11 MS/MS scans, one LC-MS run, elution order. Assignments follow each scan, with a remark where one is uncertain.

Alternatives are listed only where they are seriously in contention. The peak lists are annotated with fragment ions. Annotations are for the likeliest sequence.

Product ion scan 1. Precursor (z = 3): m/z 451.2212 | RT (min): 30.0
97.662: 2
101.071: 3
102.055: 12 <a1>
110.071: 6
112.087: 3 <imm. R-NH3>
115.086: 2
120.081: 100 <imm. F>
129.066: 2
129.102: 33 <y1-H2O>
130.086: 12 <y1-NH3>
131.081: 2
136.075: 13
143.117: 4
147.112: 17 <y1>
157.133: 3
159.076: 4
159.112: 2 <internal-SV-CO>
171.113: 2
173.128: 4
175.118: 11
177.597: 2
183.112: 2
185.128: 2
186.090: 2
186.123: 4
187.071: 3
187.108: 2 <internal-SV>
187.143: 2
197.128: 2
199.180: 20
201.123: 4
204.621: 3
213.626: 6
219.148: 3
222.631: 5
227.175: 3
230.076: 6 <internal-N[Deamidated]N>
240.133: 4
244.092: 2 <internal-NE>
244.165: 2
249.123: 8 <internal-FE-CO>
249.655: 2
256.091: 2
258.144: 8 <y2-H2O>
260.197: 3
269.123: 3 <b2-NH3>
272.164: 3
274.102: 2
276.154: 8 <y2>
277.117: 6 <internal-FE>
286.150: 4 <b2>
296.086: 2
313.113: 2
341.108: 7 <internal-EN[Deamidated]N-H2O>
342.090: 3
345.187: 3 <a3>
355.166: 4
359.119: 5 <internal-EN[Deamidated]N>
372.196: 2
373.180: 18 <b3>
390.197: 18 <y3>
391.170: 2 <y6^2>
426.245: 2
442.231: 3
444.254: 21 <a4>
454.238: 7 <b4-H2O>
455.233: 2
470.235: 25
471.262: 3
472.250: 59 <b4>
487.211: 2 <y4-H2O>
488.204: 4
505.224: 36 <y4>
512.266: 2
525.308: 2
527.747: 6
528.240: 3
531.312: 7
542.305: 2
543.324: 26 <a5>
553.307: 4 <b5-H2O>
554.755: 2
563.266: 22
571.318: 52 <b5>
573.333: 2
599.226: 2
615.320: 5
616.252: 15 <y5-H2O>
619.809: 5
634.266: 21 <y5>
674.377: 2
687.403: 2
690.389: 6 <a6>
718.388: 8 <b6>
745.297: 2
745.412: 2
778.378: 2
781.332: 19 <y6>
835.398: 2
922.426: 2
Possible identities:
#1 ERSVVFEN[Deamidated]NEK - probable, 95%
#2 ERSVVFENN[Deamidated]EK - unlikely, 5%
Positional isomers that this scan does not fully resolve.

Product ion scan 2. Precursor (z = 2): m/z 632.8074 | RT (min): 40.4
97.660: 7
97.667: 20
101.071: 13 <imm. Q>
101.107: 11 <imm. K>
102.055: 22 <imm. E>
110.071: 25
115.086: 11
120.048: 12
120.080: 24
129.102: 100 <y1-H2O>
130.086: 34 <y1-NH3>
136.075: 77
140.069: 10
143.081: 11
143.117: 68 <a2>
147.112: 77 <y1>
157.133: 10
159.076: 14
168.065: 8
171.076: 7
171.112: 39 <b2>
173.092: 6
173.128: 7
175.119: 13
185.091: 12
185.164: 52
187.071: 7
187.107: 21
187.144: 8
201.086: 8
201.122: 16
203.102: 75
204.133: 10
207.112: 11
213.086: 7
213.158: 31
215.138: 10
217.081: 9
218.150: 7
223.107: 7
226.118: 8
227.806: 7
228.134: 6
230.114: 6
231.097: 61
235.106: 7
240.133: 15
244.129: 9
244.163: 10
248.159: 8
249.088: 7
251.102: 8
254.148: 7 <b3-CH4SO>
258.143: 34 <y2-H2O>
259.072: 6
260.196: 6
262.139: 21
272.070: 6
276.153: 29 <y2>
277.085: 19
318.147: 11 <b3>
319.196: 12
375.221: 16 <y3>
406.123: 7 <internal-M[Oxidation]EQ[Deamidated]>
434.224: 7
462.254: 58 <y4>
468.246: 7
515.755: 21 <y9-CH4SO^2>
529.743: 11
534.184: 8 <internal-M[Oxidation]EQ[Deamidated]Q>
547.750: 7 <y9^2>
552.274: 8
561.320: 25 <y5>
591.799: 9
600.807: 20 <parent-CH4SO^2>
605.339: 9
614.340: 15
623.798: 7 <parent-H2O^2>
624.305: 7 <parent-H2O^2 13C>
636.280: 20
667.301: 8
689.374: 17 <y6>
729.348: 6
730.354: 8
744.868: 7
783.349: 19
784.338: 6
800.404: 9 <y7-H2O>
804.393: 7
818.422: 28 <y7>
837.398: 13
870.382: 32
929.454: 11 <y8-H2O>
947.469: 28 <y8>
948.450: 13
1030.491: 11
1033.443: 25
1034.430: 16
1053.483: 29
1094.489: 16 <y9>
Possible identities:
#1 GLM[Oxidation]EQ[Deamidated]QVSVEK - probable, 95%

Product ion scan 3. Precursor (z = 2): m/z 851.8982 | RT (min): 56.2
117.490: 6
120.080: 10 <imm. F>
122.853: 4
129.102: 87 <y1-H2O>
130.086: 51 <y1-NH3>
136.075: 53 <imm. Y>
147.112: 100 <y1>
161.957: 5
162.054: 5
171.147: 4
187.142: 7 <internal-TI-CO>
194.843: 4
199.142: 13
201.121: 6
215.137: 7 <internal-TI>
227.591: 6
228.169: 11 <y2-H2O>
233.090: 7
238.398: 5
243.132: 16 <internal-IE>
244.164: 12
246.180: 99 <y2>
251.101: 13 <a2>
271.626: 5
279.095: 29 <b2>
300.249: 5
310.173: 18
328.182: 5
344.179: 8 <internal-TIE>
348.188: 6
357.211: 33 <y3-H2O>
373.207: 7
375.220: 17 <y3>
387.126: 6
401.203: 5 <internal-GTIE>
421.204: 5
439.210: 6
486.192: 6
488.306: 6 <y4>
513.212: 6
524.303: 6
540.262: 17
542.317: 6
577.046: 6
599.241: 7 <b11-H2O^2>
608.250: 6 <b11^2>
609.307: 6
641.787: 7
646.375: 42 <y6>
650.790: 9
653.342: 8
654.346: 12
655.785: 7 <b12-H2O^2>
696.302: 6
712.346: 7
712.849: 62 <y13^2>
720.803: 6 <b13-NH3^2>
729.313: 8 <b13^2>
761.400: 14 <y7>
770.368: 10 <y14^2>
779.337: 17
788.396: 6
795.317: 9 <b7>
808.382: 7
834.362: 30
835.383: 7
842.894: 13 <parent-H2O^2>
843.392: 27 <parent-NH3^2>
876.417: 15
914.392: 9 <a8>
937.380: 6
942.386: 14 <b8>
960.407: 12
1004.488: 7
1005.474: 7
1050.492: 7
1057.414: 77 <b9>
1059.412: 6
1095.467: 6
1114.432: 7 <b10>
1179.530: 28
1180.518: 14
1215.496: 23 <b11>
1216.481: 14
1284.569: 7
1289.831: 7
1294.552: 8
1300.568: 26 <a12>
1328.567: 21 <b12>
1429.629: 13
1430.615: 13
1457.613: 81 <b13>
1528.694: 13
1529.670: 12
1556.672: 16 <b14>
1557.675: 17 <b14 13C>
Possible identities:
#1 YDSSQ[Deamidated]GRFN[Deamidated]GTIEVK - probable, 95%

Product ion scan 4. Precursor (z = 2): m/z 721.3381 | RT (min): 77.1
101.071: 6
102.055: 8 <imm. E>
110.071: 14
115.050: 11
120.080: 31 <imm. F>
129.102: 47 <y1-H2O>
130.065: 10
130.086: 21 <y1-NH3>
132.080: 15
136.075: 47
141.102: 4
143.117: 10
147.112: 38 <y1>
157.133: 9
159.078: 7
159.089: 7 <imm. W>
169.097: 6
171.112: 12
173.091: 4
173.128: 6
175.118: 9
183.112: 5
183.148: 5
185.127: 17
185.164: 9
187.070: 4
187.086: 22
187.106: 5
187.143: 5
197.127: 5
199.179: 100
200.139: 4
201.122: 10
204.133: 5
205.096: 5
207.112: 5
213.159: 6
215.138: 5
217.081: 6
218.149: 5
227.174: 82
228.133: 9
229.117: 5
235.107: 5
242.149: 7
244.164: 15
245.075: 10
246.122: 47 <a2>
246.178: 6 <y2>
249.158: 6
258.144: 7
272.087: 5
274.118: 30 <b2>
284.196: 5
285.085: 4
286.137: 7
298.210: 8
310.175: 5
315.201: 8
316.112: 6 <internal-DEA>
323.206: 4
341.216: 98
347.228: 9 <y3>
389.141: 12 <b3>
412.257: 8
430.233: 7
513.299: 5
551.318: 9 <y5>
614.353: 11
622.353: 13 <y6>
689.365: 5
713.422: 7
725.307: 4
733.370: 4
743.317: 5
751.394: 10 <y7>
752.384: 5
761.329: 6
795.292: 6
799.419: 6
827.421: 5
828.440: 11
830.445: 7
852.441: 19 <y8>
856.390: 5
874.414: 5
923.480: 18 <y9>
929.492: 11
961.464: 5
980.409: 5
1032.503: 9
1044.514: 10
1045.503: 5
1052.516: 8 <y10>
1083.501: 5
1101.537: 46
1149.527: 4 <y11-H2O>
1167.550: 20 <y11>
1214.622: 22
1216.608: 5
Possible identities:
#1 SWDEATEAGFTVK at M+1 - confident, 99%

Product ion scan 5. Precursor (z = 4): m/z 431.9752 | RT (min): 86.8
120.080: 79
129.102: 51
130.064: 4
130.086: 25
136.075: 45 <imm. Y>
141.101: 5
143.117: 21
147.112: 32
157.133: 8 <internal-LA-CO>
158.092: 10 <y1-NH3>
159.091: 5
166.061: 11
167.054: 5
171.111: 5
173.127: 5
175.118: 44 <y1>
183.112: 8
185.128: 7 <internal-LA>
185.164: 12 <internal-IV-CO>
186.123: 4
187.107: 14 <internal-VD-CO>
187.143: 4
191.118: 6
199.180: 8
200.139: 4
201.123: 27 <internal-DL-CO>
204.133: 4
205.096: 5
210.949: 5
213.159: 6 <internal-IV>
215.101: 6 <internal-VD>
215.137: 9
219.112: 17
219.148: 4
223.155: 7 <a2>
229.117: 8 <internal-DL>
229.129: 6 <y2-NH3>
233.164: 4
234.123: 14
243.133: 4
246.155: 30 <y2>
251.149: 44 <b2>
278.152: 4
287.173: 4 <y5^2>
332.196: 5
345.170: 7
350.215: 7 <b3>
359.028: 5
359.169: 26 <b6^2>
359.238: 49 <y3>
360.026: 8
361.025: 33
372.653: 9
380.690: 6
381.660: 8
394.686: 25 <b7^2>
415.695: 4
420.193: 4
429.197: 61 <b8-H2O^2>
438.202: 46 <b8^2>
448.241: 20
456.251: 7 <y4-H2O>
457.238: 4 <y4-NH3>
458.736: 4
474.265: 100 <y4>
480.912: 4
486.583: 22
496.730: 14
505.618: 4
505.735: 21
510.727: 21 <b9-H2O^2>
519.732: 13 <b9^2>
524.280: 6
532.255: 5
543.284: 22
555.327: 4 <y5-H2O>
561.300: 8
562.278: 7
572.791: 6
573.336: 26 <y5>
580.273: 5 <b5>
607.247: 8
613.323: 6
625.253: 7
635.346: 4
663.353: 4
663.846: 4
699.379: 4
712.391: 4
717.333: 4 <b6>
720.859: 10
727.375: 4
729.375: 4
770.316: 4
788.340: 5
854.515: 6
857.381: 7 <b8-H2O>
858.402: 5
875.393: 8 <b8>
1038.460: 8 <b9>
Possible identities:
#1 LHVDDHASYIVDLAR at M+1 - confident, 99%

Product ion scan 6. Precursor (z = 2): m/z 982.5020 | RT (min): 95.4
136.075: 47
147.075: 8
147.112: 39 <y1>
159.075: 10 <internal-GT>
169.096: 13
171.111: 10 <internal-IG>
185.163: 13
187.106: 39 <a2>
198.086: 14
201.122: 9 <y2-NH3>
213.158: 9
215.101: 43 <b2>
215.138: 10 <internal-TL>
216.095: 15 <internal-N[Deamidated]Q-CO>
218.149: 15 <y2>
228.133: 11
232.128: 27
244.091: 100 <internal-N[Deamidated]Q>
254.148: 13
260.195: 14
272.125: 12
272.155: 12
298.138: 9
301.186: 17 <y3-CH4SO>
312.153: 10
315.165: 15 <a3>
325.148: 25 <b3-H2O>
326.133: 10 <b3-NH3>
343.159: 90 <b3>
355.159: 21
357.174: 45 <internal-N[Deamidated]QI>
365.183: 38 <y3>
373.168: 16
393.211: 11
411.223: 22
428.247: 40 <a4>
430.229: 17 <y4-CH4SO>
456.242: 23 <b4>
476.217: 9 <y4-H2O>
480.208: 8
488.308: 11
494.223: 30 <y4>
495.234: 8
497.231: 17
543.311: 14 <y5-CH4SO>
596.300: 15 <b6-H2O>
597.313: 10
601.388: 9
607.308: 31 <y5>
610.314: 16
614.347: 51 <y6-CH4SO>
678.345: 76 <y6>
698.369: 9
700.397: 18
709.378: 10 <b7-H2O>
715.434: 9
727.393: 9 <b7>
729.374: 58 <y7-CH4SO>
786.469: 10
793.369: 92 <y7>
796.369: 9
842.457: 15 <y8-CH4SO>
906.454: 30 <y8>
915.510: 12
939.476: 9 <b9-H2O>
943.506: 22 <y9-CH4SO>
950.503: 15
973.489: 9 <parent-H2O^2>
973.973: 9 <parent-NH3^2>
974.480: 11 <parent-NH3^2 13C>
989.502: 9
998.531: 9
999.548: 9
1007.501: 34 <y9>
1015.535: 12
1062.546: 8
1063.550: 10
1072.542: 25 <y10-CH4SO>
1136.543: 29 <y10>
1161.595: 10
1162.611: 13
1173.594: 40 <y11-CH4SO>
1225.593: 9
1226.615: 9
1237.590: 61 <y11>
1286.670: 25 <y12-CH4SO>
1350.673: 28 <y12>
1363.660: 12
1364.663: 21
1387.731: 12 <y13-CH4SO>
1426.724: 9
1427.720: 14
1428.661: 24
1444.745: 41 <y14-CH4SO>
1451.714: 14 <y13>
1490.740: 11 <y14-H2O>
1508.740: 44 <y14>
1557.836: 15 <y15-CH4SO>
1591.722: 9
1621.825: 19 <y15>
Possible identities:
#1 VN[Deamidated]QIGTLTETLDAIEM[Oxidation]AK - probable, 95%

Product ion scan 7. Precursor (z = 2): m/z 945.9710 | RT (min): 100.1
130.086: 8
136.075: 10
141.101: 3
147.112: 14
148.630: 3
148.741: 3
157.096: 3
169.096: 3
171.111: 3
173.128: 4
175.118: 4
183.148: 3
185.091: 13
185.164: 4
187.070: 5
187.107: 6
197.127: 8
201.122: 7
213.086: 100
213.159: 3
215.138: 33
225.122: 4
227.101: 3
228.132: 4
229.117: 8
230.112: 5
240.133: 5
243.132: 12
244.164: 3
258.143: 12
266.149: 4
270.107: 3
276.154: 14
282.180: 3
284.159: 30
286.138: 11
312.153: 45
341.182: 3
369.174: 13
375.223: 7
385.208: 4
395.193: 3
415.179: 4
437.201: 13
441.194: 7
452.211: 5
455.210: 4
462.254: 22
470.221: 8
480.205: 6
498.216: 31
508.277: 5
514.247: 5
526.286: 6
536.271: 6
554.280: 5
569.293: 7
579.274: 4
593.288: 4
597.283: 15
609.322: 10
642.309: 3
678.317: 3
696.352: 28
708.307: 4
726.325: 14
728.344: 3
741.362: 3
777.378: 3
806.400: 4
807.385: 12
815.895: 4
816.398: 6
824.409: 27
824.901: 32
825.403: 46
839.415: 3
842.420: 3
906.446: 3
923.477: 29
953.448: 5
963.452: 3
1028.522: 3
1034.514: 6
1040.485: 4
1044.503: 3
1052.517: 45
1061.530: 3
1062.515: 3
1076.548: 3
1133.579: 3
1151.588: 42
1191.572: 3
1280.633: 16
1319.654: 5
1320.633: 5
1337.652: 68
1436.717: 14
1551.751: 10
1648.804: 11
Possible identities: no reliable match

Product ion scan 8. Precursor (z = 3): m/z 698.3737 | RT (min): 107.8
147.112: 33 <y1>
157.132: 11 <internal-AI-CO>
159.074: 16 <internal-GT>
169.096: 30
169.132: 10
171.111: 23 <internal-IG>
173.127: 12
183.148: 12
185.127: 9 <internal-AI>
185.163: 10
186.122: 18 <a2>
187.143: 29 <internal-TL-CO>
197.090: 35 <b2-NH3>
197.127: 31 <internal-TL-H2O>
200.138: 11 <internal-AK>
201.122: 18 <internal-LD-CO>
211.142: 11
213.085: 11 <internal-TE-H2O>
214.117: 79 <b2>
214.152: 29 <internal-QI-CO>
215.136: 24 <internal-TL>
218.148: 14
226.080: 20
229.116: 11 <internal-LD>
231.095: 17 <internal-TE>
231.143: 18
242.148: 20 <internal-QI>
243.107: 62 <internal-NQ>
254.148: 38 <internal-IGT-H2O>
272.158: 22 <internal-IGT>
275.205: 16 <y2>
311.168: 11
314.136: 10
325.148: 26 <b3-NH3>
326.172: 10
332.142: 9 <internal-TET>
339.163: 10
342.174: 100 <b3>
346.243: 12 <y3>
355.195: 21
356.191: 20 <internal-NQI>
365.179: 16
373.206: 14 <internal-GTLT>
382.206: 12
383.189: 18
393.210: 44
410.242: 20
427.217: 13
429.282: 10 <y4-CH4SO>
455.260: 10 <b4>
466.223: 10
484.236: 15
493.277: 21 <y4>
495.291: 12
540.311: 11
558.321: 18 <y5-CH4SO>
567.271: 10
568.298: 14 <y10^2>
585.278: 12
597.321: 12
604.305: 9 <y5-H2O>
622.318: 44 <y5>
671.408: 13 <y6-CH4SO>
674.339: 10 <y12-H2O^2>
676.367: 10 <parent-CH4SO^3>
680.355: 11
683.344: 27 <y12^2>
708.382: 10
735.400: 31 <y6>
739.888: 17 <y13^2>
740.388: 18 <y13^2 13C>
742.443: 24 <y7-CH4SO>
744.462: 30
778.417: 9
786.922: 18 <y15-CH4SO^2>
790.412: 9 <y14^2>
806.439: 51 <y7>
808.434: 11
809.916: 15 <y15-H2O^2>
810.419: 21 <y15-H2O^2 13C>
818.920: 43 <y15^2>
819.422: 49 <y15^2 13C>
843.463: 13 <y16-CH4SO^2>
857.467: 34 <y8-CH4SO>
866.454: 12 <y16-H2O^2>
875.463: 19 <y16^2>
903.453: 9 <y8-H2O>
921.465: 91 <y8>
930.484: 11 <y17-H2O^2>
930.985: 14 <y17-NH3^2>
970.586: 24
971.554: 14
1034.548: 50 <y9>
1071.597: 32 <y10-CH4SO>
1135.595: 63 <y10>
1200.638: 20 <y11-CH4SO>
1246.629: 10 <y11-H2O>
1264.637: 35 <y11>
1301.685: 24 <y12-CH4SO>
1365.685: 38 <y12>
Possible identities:
#1 VNQIGTLTETLDAIEM[Oxidation]AKK at M+2 - confident, 99%

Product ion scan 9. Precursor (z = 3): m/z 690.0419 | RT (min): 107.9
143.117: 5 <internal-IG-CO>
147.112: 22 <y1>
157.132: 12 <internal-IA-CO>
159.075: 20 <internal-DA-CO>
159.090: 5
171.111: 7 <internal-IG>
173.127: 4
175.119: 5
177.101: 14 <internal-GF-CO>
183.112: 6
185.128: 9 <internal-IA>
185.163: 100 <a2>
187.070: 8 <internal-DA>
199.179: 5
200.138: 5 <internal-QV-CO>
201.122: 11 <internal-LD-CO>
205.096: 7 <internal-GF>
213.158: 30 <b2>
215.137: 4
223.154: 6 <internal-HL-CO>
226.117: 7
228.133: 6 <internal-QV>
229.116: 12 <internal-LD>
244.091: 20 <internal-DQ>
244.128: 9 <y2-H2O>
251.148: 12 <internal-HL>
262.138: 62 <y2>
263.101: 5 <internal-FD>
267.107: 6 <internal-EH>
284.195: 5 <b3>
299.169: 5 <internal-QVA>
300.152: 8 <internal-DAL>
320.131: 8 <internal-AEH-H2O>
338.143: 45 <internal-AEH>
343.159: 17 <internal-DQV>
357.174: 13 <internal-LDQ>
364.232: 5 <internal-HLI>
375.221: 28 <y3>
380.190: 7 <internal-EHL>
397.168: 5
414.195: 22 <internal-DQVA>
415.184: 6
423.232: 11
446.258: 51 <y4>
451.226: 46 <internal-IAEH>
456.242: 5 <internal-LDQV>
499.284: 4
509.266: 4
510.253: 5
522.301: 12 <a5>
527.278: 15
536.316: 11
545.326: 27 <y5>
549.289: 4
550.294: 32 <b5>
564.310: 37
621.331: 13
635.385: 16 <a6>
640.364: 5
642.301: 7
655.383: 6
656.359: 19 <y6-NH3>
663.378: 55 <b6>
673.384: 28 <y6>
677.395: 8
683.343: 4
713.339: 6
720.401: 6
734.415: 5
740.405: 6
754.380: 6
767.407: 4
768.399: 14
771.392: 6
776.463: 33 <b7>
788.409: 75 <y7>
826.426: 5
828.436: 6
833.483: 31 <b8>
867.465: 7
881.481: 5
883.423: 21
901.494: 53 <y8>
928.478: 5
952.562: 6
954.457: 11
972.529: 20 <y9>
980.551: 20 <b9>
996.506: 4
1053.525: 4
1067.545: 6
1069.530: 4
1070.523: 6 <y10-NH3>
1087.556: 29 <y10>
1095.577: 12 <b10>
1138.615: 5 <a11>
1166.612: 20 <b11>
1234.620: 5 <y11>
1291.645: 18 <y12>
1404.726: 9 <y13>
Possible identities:
#1 VIAEHLIGFDALDQVAIDK at M+1 - confident, 99%

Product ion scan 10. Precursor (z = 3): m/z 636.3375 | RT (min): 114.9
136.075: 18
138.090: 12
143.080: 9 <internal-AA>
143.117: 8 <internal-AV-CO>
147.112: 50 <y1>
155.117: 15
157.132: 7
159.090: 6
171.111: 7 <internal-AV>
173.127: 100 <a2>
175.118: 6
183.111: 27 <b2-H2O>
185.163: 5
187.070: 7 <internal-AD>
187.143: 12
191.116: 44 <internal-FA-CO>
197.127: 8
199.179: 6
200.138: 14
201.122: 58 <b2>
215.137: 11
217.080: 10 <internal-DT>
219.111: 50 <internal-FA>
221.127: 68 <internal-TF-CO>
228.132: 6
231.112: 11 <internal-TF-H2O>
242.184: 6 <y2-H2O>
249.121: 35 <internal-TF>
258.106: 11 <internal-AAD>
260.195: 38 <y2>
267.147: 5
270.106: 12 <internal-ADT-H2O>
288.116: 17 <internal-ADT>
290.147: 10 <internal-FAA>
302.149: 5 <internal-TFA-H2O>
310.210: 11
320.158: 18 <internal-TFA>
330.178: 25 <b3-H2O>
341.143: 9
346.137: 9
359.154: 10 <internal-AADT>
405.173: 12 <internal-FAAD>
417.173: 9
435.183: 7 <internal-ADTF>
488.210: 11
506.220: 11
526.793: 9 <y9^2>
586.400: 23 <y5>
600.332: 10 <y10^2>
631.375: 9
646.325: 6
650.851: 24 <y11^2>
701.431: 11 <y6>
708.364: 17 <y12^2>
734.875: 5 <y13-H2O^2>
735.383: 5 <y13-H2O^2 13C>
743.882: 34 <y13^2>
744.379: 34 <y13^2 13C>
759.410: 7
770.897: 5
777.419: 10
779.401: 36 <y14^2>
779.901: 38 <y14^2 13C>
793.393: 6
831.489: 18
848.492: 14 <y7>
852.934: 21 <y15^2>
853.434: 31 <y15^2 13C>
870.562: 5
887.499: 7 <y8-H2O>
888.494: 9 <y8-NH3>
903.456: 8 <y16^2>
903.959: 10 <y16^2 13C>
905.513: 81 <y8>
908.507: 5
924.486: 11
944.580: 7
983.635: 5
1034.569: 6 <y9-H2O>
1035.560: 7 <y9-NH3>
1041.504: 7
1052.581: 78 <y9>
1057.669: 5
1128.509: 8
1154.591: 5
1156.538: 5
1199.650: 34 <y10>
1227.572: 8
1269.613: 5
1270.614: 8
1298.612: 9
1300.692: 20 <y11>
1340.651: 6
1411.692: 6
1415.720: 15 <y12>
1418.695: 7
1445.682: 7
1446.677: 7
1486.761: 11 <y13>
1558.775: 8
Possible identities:
#1 VTFAADTFFGFDRAVLK at M+2 - confident, 99%

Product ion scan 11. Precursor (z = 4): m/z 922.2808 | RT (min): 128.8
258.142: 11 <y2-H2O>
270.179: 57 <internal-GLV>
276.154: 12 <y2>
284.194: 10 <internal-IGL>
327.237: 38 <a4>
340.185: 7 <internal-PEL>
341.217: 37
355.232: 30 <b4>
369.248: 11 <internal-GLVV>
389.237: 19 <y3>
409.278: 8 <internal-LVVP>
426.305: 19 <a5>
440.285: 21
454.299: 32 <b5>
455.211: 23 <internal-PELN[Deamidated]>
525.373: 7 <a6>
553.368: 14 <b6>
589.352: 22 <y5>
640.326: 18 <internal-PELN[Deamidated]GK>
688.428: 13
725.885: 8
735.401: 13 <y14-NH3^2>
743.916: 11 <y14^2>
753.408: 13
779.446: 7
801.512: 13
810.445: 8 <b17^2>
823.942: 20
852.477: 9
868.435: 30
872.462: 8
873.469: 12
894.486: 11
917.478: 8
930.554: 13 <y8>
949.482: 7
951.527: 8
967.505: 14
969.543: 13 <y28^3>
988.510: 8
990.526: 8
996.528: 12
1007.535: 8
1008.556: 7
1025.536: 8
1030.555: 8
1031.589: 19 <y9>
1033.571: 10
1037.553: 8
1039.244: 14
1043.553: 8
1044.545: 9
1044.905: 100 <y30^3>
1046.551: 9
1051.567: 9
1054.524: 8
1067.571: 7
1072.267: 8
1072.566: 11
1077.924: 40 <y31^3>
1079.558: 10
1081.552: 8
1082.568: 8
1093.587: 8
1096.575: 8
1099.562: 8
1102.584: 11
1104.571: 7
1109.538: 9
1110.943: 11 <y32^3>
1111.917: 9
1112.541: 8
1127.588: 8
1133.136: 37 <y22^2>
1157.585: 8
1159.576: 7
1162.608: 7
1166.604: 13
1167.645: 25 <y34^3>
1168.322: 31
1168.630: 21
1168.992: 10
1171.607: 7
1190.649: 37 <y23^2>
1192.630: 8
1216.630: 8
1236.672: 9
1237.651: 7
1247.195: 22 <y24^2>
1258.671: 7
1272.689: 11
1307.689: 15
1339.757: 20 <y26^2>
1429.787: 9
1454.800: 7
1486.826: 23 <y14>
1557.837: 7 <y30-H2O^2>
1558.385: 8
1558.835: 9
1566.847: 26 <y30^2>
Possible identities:
#1 AIGLVVPELN[Deamidated]GKLDGAAQRVPVPTGSLTELVSILEK at M+1 - likely, 65%
#2 AIGLVVPELNGKLDGAAQRVPVPTGSLTELVSILEK at M+2 - unlikely, 20%
The extra dalton could be deamidation or an isotope peak.

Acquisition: Digest: trypsin. MS instrument: Q Exactive Plus | fragmentation: HCD.